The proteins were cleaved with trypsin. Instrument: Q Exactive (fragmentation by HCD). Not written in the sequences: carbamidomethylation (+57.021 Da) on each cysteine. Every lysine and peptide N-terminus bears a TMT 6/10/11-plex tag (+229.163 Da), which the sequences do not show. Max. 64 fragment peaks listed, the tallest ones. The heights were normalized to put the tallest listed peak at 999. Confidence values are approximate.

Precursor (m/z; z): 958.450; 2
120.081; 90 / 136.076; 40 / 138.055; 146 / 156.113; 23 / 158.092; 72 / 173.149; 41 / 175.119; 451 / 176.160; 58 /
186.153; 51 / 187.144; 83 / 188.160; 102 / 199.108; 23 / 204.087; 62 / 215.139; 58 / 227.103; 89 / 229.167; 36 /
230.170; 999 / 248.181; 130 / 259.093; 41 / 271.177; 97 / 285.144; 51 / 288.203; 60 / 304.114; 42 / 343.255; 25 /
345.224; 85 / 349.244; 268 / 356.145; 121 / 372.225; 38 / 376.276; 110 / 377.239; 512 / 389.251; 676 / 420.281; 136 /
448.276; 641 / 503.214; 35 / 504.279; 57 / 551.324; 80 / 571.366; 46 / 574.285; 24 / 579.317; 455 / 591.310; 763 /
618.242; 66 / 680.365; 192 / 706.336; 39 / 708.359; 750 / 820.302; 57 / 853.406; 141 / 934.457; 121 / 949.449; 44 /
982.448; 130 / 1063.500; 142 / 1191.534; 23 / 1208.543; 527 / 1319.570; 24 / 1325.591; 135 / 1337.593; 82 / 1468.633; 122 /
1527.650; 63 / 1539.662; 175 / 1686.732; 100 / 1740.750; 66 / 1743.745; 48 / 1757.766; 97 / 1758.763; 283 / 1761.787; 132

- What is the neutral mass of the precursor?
  The value is 1914.885 Da, the product of (m/z − 1.00728) and 2.

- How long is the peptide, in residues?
  14 residues in total.

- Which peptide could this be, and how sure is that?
  - FAMEPEEFDSDTLR	very high

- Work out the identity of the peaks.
    175.119 y(1) +R
  288.203 y(2) +L
  389.251 y(3) +T
  504.279 y(4) +D
  591.310 y(5) +S
  706.336 y(6) +D
  853.406 y(7) +F
  982.448 y(8) +E
  1208.543 y(10) +PE
  1337.593 y(11) +E
  1468.633 y(12) +M
  1539.662 y(13) +A
  377.239 b(1) +F
  448.276 b(2) +A
  579.317 b(3) +M
  708.359 b(4) +E
  934.457 b(6) +PE
  1063.500 b(7) +E
  1325.591 b(9) +FD
  1527.650 b(11) +SD
  158.092 y(1)-17
  271.177 y(2)-17
  372.225 y(3)-17
  574.285 y(5)-17
  1319.570 y(11)-18
  349.244 a(1)
  420.281 a(2)
  551.324 a(3)
  680.365 a(4)
  949.449 precursor-18^2
  187.144 internal TL-28
  199.108 internal EP-28
  215.139 internal TL
  227.103 internal EP
  259.093 internal EE
  304.114 internal SDT
  356.145 internal EPE
  503.214 internal PEEF
  618.242 internal PEEFD
  120.081 imm F
  230.170 cleaved tag

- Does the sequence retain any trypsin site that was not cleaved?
  There are none.

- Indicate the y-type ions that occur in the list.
  y1, y2, y3, y4, y5, y6, y7, y8, y10, y11, y12 and y13.